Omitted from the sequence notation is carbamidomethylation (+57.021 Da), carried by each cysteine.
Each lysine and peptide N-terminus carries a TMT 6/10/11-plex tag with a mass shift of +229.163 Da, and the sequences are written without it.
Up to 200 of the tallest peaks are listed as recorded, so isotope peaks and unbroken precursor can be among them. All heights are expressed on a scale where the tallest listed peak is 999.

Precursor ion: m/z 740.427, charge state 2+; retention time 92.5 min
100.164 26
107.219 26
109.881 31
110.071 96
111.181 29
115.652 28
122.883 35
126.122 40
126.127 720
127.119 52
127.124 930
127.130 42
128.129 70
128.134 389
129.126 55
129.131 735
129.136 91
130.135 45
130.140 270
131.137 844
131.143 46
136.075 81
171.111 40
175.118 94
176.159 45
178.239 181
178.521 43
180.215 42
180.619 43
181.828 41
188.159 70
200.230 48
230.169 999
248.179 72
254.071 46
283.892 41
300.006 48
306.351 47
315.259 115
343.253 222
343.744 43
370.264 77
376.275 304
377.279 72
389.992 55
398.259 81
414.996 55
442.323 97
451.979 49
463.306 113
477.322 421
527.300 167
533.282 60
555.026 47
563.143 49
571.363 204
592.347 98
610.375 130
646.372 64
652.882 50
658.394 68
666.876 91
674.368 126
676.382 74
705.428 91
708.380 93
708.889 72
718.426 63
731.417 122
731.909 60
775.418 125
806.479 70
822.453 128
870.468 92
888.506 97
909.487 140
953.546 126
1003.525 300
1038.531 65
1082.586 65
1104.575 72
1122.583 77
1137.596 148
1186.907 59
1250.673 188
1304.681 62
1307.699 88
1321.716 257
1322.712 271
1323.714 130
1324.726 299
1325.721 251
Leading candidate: IVESPDFSK (highly likely)
Mods: only the fixed ones
Elemental formula: C62[13C]8H112N12[15N]2O20
Bonds covered: 7 of 8
Protein match: DDHD domain-containing protein (SEC23IP, A0ABI7X0V6)
Position in protein: 929-937
Species: Felis catus
Observed mass: 1478.839 Da
Order taken from the database: P5-D6
Fragment assignments: 376.275: y1, 463.306: y2, 610.375: y3, 822.453: y5, 909.487: y6, 1038.531: y7, 1137.596: y8, 343.253: b1, 442.323: b2, 571.363: b3, 658.394: b4, 870.468: b6, 1104.575: b8, 708.380: y4-NH3, 315.259: a1, 731.417: precursor-H2O(2+), 731.909: precursor-NH3(2+), 230.169: cleaved tag, 126.122: tag reporter, 126.127: tag reporter, 127.119: tag reporter, 127.124: tag reporter, 127.130: tag reporter, 128.129: tag reporter, 128.134: tag reporter, 129.126: tag reporter, 129.131: tag reporter, 129.136: tag reporter, 130.135: tag reporter, 130.140: tag reporter, 131.137: tag reporter, 131.143: tag reporter, 377.279: y1 iso1
Probable second peptide in the scan: PAEFTIDTK [z=2] - 398.259: b2, 477.322: y2, 527.300: b3, 592.347: y3, 674.368: b4, 705.428: y4, 775.418: b5, 806.479: y5, 888.506: b6, 953.546: y6, 1003.525: b7, 1082.586: y7

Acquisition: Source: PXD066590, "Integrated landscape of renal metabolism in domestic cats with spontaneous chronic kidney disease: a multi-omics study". Sample source (organism): Felis catus. Sample details: material: kidney cortex. Proteins were cut into peptides with trypsin. Data acquired on Orbitrap Fusion Lumos.